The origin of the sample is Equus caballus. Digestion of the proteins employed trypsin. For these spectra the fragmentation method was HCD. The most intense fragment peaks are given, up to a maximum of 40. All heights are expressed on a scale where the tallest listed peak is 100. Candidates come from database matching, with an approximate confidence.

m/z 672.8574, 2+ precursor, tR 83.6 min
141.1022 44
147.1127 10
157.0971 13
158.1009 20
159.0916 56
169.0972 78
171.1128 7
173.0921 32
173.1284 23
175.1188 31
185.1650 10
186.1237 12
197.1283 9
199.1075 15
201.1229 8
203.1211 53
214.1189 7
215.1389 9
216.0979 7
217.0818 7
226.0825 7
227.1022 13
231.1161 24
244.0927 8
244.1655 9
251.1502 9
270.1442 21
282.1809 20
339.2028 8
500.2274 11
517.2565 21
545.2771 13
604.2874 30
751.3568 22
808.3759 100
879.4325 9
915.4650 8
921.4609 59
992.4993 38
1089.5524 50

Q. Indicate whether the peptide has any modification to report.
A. Modifications to report: none.

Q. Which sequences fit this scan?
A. VGVPALGFSPMNR
Confidence: 0.99

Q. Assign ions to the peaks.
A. 808.3759 [y7], 169.0972 [int PA], 921.4609 [y8], 1089.5524 [y10], 141.1022 [int PA-CO], 992.4993 [y9], 175.1188 [y1], 604.2874 [y5], 751.3568 [y6], 517.2565 [y4], 282.1809 [int PAL], 157.0971 [b2], 545.2771 [y10²⁺], 500.2274 [y4-NH3], 197.1283 [int VP], 339.2028 [int PALG], 171.1128 [int LG]

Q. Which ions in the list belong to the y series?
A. y1, y4, y5, y6, y7, y8, y9 and y10.

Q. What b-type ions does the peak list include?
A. b2.

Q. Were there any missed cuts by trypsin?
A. No site was missed.